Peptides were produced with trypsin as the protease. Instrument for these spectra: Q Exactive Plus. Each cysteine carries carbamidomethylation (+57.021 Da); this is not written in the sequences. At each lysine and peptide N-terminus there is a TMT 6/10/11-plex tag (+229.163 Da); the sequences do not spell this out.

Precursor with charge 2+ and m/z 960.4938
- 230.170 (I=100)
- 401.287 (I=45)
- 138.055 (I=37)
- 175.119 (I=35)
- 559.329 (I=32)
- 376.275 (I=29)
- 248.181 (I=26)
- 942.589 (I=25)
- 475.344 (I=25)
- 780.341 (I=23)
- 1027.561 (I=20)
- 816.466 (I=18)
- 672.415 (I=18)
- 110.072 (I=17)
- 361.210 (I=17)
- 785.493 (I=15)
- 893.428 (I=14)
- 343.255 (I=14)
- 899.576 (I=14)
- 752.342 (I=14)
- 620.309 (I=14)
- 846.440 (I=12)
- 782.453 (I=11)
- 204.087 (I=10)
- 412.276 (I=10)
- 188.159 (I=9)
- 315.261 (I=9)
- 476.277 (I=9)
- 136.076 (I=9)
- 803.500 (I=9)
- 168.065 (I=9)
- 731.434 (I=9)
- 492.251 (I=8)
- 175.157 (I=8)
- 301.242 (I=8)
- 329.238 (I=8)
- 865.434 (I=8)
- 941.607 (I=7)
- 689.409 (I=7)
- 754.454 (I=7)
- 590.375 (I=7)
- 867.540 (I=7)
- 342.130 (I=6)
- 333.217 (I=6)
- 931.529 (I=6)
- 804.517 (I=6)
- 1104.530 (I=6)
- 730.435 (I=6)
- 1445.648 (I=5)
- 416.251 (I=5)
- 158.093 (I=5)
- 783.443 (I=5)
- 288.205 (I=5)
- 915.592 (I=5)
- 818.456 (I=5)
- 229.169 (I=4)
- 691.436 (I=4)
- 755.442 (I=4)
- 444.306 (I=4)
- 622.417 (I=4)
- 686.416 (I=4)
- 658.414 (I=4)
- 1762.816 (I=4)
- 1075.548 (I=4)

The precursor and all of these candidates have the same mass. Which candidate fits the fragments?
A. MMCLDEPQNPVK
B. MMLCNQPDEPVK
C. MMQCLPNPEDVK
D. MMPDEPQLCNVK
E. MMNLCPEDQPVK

Option C, MMQCLPNPEDVK. Matched b and y ions per candidate: 5 for A, 7 for B, 12 for C, 5 for D and 5 for E.

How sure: confident
Fragment ions:
230.17	whole tag
376.28	y1
475.34	y2
780.34	b4
1027.56	y7
816.47	y5
361.21	b1
893.43	b5
752.34	a4
620.31	b3
492.25	b2
865.43	a5
590.38	y3
342.13	internal-PED
333.22	a1
1104.53	b7
1445.65	b10